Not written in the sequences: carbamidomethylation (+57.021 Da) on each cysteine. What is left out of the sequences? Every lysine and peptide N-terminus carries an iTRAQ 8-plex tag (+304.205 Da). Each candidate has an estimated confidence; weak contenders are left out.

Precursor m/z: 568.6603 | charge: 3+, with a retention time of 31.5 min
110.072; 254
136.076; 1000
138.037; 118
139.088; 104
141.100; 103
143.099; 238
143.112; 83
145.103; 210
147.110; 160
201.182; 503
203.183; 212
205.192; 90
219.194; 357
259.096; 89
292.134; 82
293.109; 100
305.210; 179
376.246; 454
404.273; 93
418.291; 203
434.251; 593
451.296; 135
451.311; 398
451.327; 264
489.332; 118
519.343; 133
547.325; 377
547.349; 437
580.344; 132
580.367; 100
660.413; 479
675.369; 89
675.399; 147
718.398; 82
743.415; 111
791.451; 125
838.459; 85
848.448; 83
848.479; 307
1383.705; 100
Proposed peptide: ELLMGIYEK (high)
Elemental formula: C64[13C]14H130N16[15N]2O21S
Monoisotopic mass: 1702.9789 Da
Mass error: -11.6 ppm
Share of listed intensity explained: 44%
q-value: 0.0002
Precursor neutral mass: 1702.959 Da
Order taken from the database: none
Assigned peaks: imm Y = 136.08, int. YE = 293.11, tag ion = 305.21, b1 = 434.25, y1 = 451.31, a2 = 519.34, b2 = 547.33, y2 = 580.37, b3 = 660.41, y3 = 743.42, b4 = 791.45, b5 = 848.48

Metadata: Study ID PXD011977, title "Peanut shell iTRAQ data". The sample analysed here came from Arachis hypogaea. Recorded for this sample: run type: fraction series; material: shell; extract: high-pH reversed-phase peptide fraction; itraq channels: mixed treatment conditions. The protein sample was treated with trypsin for digestion. Measured on TripleTOF 5600.